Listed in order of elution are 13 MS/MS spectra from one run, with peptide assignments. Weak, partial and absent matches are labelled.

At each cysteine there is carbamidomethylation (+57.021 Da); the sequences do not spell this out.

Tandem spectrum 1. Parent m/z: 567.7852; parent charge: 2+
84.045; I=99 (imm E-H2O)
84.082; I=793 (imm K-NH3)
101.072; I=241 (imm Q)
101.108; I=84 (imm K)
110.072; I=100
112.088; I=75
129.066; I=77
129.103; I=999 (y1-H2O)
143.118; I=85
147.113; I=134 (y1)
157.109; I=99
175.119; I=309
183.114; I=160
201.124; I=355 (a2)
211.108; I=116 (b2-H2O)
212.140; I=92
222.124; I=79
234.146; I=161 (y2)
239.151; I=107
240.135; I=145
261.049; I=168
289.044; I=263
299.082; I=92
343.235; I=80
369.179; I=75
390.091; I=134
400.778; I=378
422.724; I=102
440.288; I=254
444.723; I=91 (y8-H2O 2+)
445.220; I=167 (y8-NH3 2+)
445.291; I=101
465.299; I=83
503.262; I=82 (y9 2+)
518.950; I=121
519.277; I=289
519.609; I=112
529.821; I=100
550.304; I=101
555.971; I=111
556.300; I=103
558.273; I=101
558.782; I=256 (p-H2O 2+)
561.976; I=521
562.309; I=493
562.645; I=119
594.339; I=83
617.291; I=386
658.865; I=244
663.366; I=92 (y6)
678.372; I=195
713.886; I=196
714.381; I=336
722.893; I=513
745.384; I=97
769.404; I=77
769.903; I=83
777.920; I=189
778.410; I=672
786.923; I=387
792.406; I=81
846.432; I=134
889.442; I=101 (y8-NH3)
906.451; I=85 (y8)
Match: EVQDATKESK (0.70); alternatively anything else (0.30)

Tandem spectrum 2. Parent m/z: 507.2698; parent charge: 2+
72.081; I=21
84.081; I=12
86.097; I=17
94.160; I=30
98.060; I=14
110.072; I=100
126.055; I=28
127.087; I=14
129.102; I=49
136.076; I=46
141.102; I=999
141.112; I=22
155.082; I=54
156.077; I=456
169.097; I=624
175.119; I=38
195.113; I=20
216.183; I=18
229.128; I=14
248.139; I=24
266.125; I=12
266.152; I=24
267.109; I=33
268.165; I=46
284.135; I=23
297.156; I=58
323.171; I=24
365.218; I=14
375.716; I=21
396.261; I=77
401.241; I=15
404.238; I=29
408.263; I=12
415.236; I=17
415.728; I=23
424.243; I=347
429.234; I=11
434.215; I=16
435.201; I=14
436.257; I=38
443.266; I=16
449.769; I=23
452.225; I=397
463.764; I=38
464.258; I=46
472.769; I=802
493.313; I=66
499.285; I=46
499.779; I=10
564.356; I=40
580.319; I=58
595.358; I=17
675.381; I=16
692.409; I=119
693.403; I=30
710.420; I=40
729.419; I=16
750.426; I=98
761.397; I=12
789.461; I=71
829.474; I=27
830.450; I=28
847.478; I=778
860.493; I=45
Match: unassigned

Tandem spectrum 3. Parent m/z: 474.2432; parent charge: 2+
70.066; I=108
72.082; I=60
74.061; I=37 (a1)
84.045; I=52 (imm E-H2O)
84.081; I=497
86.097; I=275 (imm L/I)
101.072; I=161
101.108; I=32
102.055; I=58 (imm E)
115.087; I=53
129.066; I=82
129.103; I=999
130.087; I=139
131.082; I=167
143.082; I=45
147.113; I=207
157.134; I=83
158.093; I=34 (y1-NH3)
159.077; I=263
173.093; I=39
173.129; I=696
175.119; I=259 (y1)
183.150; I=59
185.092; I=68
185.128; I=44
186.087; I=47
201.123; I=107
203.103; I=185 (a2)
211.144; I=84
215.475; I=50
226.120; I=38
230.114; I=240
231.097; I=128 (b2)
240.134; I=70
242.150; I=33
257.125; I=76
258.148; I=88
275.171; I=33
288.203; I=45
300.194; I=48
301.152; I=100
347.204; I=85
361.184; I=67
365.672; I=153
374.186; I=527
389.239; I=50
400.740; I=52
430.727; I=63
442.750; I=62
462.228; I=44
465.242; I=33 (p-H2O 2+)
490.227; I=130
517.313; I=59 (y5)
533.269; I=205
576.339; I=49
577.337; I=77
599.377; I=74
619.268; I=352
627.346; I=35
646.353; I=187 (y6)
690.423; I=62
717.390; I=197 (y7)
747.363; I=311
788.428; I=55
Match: TEAELAASR (0.70); alternatively anything else (0.30)
Probably co-isolated: SAAAIADTAR (2+), giving b2 159.077, b3 230.114, b4 301.152, y3 347.204, y4 462.228, y5 533.269, y8 788.428

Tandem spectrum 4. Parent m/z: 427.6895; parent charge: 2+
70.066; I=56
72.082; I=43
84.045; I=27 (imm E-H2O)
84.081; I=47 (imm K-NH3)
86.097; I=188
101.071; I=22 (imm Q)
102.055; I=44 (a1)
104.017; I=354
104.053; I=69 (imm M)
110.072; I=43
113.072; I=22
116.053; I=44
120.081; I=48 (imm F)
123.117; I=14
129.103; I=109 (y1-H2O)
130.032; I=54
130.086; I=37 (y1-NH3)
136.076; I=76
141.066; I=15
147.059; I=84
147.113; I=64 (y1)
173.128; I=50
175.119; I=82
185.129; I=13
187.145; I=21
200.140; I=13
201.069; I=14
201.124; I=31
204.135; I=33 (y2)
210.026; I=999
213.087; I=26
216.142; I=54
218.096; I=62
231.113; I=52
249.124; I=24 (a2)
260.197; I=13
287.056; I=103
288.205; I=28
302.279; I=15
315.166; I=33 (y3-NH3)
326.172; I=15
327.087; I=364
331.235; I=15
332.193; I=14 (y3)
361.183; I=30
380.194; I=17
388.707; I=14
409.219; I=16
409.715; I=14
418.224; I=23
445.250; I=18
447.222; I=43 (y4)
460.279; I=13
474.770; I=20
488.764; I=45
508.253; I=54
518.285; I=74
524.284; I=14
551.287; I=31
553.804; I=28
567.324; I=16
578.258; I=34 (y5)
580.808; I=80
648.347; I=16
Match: EFMDQGK (0.85); alternatively anything else (0.15)

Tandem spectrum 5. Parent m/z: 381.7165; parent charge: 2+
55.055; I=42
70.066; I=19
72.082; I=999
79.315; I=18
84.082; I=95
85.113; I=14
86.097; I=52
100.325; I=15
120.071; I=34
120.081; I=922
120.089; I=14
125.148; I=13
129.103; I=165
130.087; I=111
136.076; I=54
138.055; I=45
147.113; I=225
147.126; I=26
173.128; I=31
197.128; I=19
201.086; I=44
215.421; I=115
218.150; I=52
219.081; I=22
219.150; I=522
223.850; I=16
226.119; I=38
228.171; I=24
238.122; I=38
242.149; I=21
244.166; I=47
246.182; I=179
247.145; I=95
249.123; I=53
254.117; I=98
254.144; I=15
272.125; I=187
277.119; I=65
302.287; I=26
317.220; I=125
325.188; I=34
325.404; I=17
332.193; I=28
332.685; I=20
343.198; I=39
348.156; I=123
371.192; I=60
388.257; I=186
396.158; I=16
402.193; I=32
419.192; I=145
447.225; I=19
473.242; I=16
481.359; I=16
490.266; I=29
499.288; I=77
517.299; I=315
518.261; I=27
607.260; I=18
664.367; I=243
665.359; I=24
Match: no reliable match
Some peaks fit a peptide that may have been co-isolated: VFEAAVK (2+), giving y1 147.113, y2 246.182, b2 247.145, y3 317.220, y4 388.257, b4 447.225, y5 517.299, b5 518.261, y6 664.367

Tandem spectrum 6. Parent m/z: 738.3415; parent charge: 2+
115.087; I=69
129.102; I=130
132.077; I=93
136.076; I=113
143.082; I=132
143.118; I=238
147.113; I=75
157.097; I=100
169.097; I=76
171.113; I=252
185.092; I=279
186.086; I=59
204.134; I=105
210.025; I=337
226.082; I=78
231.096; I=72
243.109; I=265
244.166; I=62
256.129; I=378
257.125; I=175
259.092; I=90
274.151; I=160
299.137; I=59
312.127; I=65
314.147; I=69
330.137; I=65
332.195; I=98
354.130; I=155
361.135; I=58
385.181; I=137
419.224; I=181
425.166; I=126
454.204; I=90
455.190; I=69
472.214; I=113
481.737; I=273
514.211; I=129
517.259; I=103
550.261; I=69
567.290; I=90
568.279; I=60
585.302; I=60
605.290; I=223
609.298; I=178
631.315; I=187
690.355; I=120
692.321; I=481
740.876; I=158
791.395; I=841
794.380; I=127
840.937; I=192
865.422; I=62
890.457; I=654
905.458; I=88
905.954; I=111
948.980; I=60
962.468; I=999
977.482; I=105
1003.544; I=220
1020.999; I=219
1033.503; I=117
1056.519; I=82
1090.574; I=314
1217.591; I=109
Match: unknown
Some peaks fit a peptide that may have been co-isolated: AANQSIVVSGESGAGK (2+), giving b2 143.082, y1 147.113, y2 204.134, b3 257.125, y4 332.195, b4 385.181, y5 419.224, b5 472.214, b6 585.302, y7 605.290, y8 692.321, y9 791.395, y10 890.457, y11 1003.544, y12 1090.574

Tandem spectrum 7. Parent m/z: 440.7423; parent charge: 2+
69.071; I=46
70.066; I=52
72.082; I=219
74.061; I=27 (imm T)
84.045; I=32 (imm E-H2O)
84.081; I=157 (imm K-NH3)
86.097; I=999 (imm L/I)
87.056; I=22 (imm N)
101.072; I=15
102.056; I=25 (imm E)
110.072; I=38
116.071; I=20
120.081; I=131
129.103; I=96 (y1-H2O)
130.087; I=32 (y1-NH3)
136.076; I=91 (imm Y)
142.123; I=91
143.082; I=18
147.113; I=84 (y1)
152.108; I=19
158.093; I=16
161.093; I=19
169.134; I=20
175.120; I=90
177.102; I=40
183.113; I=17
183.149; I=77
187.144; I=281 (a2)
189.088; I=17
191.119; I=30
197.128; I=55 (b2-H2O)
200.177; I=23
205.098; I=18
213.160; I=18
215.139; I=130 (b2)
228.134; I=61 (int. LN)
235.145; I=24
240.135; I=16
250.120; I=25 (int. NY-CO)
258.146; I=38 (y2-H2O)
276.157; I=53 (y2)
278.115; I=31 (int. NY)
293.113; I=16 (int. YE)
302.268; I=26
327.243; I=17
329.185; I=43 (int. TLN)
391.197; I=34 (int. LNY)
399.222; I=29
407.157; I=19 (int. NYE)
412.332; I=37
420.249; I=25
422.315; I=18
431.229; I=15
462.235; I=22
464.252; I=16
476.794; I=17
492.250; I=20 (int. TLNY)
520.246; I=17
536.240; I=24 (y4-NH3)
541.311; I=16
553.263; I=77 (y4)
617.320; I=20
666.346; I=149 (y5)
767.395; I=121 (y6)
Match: ITLNYEK (0.85); alternatively anything else (0.15)

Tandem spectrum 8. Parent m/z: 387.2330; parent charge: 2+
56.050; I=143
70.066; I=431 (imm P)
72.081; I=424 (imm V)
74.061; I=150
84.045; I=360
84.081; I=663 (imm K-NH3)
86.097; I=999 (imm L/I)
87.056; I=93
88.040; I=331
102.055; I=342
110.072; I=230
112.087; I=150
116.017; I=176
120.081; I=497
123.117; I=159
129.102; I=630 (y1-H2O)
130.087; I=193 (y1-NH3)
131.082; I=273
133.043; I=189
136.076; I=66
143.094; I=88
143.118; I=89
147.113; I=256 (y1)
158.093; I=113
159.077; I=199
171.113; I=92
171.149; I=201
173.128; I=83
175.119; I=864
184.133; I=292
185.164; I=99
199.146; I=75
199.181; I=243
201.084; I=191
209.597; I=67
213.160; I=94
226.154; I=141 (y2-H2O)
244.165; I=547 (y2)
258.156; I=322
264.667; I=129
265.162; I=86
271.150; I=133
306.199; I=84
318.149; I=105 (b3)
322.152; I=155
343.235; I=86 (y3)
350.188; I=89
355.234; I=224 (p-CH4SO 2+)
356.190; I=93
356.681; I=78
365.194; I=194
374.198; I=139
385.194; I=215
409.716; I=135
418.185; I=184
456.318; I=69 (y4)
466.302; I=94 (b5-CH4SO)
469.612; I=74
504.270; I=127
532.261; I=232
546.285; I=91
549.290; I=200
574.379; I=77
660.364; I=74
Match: M(ox)GLIVPK (0.65); alternatively anything else (0.35)

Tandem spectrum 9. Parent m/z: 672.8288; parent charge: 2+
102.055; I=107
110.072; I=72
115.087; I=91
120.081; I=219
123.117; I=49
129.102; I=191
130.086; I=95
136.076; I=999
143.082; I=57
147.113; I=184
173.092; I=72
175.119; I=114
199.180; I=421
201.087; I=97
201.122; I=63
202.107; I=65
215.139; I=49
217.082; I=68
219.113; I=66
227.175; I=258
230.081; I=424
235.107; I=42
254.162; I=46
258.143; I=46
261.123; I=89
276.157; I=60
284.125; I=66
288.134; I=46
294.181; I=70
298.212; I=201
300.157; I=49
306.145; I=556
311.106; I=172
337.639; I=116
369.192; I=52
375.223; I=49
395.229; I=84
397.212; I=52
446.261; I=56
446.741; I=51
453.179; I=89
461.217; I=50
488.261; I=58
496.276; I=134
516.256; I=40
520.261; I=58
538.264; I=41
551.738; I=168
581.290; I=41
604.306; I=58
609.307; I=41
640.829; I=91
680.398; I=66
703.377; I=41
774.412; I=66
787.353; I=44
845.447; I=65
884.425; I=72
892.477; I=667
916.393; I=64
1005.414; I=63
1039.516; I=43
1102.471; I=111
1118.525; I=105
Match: unidentified

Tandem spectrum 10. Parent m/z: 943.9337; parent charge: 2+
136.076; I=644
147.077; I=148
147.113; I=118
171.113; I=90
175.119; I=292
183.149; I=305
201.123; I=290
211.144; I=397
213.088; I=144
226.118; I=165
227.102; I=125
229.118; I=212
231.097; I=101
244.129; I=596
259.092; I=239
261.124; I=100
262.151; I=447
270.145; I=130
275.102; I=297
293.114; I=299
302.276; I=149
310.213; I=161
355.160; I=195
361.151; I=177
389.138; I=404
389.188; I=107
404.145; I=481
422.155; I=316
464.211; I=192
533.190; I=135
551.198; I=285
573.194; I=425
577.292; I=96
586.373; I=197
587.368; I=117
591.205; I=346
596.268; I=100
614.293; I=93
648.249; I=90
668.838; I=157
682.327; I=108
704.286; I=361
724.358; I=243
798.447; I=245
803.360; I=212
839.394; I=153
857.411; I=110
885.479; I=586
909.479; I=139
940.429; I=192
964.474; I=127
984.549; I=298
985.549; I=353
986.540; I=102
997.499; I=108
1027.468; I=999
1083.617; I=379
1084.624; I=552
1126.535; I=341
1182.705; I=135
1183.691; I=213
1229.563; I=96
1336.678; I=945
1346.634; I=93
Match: unassigned

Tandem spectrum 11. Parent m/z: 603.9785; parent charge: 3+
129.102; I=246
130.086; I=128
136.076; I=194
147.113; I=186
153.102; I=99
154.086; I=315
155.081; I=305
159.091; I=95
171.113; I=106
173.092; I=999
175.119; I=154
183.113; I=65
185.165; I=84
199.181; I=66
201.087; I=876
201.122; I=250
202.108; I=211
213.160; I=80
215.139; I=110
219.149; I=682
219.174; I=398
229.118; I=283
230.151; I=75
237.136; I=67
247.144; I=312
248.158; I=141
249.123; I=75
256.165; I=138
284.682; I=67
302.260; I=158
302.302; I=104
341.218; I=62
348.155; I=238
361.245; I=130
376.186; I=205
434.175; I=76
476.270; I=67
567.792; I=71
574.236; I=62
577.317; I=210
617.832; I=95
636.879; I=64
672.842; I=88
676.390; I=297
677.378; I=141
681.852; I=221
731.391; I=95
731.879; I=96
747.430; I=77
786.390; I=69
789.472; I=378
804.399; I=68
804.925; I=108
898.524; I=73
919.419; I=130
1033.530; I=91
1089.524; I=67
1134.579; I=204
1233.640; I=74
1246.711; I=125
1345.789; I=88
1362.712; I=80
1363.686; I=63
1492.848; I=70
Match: not identified

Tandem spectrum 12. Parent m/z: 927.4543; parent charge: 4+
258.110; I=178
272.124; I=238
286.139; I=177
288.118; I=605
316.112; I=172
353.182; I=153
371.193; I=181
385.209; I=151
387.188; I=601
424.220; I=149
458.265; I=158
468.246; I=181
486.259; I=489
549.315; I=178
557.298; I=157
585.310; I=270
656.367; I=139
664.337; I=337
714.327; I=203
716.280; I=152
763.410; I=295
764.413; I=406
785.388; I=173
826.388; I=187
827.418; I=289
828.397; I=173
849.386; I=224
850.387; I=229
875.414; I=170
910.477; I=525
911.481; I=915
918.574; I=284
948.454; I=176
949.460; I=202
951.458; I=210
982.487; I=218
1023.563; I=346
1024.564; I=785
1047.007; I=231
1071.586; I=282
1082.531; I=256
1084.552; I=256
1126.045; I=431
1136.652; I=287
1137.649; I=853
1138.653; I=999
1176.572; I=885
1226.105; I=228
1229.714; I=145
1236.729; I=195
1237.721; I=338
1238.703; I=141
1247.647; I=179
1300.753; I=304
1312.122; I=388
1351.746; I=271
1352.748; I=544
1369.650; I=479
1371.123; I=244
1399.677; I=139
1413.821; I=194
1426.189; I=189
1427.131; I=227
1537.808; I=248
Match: not identified

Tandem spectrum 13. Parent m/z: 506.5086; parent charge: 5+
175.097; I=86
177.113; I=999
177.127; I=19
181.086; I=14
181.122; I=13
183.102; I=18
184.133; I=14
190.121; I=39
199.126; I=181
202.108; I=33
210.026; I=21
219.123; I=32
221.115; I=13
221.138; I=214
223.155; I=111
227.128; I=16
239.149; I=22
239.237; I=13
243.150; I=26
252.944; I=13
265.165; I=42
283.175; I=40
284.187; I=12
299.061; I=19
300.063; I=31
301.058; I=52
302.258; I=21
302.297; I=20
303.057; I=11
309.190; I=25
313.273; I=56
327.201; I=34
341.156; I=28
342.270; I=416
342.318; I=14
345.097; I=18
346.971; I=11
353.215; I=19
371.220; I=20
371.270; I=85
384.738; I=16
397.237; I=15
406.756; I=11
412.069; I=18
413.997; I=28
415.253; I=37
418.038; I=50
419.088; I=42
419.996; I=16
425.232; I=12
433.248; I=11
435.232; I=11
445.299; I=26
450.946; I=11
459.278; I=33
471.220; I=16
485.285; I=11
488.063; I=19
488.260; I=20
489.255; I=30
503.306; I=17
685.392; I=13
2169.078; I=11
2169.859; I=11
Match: unassigned

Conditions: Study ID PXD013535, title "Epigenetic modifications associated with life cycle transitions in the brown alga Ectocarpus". This one is from Ectocarpus siliculosus. The protease here was trypsin. MS instrument: Q Exactive HF-X | fragmentation: HCD.